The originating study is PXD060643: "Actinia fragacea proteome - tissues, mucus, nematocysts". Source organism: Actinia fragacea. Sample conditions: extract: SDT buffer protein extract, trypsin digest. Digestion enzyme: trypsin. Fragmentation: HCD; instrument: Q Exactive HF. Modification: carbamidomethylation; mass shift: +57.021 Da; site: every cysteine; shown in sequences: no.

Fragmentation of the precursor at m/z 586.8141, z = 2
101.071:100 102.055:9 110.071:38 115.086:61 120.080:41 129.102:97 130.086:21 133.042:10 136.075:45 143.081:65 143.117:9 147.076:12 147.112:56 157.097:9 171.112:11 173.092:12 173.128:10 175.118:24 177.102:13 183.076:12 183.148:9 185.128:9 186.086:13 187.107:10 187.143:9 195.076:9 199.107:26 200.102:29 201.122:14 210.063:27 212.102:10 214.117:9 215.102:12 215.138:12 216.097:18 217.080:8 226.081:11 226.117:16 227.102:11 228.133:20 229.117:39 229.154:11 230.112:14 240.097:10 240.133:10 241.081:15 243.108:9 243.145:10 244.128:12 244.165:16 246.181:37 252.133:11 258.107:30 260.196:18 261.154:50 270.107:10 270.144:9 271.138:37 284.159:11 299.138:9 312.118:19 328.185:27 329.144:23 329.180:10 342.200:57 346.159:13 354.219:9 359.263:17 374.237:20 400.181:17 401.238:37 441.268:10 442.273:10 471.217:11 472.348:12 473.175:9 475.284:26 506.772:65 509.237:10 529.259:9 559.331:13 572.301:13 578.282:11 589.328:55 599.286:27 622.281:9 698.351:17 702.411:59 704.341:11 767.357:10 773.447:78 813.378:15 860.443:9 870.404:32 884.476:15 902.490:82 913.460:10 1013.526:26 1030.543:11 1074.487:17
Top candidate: AAQEALNTLNK
Probability: 99%
Theoretical neutral mass: 1171.6197 Da
Error: -5.2 ppm
Intensity explained: 46%
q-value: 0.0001
Observed mass: 1171.614 Da
Stretches of unproven order: none
Peak identities: 101.071 (immonium Q), 102.055 (immonium E), 115.086 (a(2)), 129.102 (y(1)-H2O), 130.086 (y(1)-NH3), 143.081 (b(2)), 147.112 (y(1)), 243.145 (a(3)), 244.128 (y(2)-NH3), 261.154 (y(2)), 271.138 (b(3)), 329.144 (AQE internal), 329.180 (LNT internal), 374.237 (y(3)), 400.181 (b(4)), 471.217 (b(5)), 475.284 (y(4)), 506.772 (y(9)-H2O²⁺), 572.301 (y(5)-NH3), 589.328 (y(5)), 702.411 (y(6)), 773.447 (y(7)), 884.476 (y(8)-H2O), 902.490 (y(8)), 1013.526 (y(9)-NH3), 1030.543 (y(9))